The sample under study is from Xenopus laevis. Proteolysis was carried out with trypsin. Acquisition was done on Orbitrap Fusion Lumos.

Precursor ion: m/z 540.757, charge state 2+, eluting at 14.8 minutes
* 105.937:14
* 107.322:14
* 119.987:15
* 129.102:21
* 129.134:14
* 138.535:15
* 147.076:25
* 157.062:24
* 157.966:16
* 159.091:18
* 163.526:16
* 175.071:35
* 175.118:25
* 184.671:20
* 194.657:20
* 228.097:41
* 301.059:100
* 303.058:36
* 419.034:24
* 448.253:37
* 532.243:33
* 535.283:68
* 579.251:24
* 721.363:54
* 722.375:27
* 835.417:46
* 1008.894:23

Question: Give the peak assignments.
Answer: 147.076 -> a2 | 157.062 -> b2-H2O | 159.091 -> W immonium | 175.071 -> b2 | 175.118 -> y1 | 228.097 -> b3-H2O | 448.253 -> y4 | 532.243 -> parent-NH3²⁺ | 535.283 -> y5 | 721.363 -> y6 | 835.417 -> y7

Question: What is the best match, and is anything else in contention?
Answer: SSANWSSSVR
Estimated confidence: 99%

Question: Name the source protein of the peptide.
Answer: Inner centromere protein B (incenp-b, Q32N93), residues 89 to 98 (shared; other genes: 3).

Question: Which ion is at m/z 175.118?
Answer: At m/z 175.118: y1, corresponding to the last residue (R), charge 1+.